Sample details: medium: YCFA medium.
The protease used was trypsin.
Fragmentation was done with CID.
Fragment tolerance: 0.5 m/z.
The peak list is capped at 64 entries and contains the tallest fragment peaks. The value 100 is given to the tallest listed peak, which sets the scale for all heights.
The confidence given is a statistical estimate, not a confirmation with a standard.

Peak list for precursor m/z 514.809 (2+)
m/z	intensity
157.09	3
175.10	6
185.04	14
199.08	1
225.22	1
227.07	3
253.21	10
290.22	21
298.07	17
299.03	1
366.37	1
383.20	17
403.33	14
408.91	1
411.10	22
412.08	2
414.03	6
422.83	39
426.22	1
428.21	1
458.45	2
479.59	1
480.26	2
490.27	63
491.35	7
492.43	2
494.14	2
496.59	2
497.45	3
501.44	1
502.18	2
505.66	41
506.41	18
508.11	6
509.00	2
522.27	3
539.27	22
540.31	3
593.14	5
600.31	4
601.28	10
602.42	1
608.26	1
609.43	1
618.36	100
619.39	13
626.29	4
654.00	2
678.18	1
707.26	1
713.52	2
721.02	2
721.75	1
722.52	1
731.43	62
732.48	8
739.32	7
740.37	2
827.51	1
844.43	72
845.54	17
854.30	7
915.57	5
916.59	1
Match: LALLQSIDR
Confidence: 99%
PTMs: none | Monoisotopic mass: 1027.6026 Da | Intensity explained: 87% | Backbone bonds with an ion: 8 of 8 | Protein match: Oligopeptide transport system substrate-binding protein (SAMN02745229_00303, A0A1M5QH46) | Residues: 523-531 | Taxon: Butyrivibrio fibrisolvens | Observed mass: 1027.603 Da
Assignments: 175.10 = y1, 185.04 = b2, 290.22 = y2, 298.07 = b3, 383.20 = a4, 403.33 = y3, 411.10 = b4, 412.08 = b4+i, 422.83 = y7²⁺, 458.45 = y8²⁺, 490.27 = y4, 491.35 = y4+i, 505.66 = precursor-H2O²⁺, 522.27 = b5-NH3, 539.27 = b5, 540.31 = b5+i, 600.31 = y5-H2O, 601.28 = y5-NH3, 602.42 = y5-NH3+i, 618.36 = y5, 619.39 = y5+i, 626.29 = b6, 731.43 = y6, 732.48 = y6+i, 739.32 = b7, 740.37 = b7+i, 844.43 = y7, 845.54 = y7+i, 854.30 = b8, 915.57 = y8, 916.59 = y8+i